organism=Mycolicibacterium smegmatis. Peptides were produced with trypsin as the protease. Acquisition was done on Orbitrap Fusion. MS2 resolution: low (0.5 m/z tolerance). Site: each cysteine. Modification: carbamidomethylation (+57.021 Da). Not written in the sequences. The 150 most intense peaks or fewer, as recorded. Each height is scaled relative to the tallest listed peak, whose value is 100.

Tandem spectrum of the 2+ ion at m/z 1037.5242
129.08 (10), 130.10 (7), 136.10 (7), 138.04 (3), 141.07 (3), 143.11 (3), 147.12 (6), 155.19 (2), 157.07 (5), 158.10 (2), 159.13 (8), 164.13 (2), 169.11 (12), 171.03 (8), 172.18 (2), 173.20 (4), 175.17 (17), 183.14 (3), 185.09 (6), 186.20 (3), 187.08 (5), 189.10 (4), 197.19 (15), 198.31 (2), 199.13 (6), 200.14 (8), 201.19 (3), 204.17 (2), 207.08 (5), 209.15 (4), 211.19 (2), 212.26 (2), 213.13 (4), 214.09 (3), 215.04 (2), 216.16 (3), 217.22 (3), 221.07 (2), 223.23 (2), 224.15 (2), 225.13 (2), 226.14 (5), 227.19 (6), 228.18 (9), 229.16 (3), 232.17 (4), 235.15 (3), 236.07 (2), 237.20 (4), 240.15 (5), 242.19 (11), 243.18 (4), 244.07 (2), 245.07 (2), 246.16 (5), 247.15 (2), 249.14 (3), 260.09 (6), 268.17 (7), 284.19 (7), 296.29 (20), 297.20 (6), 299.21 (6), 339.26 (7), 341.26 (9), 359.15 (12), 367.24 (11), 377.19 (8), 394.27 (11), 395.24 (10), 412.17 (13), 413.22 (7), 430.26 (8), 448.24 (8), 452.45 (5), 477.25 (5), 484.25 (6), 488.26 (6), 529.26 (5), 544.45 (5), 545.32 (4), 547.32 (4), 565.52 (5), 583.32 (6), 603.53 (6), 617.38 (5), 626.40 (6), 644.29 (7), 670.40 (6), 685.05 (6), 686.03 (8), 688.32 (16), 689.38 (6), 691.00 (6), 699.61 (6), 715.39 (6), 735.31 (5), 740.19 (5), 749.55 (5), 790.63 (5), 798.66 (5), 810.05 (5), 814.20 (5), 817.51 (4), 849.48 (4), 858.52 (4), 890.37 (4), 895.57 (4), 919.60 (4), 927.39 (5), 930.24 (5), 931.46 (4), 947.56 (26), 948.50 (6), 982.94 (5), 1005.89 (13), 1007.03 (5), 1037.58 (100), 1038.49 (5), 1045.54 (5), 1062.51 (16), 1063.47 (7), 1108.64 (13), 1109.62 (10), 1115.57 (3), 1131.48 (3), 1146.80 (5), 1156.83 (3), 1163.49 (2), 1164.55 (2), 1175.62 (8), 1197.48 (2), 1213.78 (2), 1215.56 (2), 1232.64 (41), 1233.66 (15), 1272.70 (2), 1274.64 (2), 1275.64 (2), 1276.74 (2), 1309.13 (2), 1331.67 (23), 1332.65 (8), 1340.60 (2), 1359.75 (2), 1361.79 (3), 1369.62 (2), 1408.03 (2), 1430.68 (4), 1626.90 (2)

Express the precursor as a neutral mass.
Computed: 2073.034 Da. Method: (m/z − 1.00728) × 2.

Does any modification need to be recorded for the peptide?
Nope.

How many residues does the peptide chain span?
Number of residues: 22.

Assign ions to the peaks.
- y1 +R, 175.17
- y2 +A, 246.16
- y7, 688.32
- y9 +SD, 890.37
- y10 +G, 947.56
- y11 +D, 1062.51
- y12 +I, 1175.62
- y13 +G, 1232.64
- y14 +V, 1331.67
- y15 +V, 1430.68
- y17 +PV, 1626.90
- y17^2, 814.20
- y18^2 +A, 849.48
- b2 +ST, 189.10
- b4 +ST, 377.19
- b5 +A, 448.24
- b6 +P, 545.32
- b7 +V, 644.29
- y2-H2O, 228.18
- y3-H2O, 299.21
- y6-H2O, 583.32
- y7-H2O, 670.40
- y13-NH3, 1215.56
- b2-H2O, 171.03
- b4-H2O, 359.15
- b5-H2O, 430.26
- b7-H2O, 626.40
- a8, 715.39
- y7 M+1, 689.38
- y10 M+1, 948.50
- y11 M+1, 1063.47
- y13 M+1, 1233.66
- y14 M+1, 1332.65

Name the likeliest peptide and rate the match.
1) STSTAPVVVGIDGSDSAVNAAR	secure, 99%

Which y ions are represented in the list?
y1, y2, y7, y9, y10, y11, y12, y13, y14, y15, y17 and y18.

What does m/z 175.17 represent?
Identity of m/z 175.17: y1 - the last residue (R), charge 1+.